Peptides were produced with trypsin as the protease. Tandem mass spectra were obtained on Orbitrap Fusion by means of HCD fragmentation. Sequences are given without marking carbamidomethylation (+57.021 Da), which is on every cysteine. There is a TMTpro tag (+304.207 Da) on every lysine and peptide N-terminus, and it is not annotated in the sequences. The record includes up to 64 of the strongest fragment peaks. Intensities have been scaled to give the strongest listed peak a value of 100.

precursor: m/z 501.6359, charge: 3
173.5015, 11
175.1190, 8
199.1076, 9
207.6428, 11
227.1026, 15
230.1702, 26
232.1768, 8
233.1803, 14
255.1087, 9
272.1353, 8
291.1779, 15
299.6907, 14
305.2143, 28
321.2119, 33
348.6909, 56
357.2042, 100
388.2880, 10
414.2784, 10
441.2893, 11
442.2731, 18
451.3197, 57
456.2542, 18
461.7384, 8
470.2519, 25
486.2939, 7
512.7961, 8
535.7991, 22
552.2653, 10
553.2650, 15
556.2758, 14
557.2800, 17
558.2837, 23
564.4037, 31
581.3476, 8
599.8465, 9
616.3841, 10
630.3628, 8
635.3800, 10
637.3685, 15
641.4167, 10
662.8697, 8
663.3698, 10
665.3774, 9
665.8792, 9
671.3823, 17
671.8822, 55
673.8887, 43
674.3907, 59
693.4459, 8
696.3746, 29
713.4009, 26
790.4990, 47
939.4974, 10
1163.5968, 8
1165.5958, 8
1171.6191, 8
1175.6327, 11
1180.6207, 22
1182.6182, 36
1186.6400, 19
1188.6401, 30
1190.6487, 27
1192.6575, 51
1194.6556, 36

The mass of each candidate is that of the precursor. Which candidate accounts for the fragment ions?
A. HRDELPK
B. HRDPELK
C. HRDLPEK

B

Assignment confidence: very high
Identified fragments: 291.18: b2-NH3^2+; 299.69: b2^2+; 305.21: cleaved tag; 348.69: b3-NH3^2+; 357.20: b3^2+; 414.28: a1; 442.27: b1; 451.32: y1; 461.74: b5-NH3^2+; 470.25: b5^2+; 564.40: y2; 581.35: b2-NH3; 693.45: y3; 696.37: b3-NH3; 713.40: b3; 790.50: y4; 939.50: b5